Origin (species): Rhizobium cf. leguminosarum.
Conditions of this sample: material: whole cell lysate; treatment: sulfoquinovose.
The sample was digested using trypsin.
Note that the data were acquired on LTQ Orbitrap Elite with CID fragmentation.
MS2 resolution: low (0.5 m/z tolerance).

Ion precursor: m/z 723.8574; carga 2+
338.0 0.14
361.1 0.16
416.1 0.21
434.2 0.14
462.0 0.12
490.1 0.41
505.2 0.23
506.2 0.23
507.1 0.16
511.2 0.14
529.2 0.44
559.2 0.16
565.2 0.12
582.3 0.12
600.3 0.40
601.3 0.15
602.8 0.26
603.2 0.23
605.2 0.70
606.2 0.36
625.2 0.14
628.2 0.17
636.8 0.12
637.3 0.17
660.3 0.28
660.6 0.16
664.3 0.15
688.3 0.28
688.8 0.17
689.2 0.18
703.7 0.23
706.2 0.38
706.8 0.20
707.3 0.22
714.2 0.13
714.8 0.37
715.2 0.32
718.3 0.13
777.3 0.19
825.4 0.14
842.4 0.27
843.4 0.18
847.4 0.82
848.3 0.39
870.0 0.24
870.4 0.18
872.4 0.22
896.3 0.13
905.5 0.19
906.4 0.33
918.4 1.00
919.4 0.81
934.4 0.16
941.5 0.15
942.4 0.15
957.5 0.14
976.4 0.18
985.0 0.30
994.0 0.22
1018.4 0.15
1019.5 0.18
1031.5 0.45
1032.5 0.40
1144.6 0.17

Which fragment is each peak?
mz,ion
361.1,y3 +ADR
490.1,y4 +E
605.2,y5 +D
718.3,y6 +L
847.4,y7 +E
918.4,y8 +A
1031.5,y9 +L
1144.6,y10 +I
636.8,y11²⁺ +Q
416.1,b4
529.2,b5 +L
600.3,b6 +A
842.4,b8 +EL
957.5,b9 +D
511.2,b5-H2O
582.3,b6-H2O
825.4,b8-NH3
714.8,p-H2O²⁺
601.3,b6 isotope
606.2,y5 isotope
843.4,b8 isotope
848.3,y7 isotope

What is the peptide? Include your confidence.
{"SSQILAELDEADR": "confident, 99%"}

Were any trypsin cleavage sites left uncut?
No.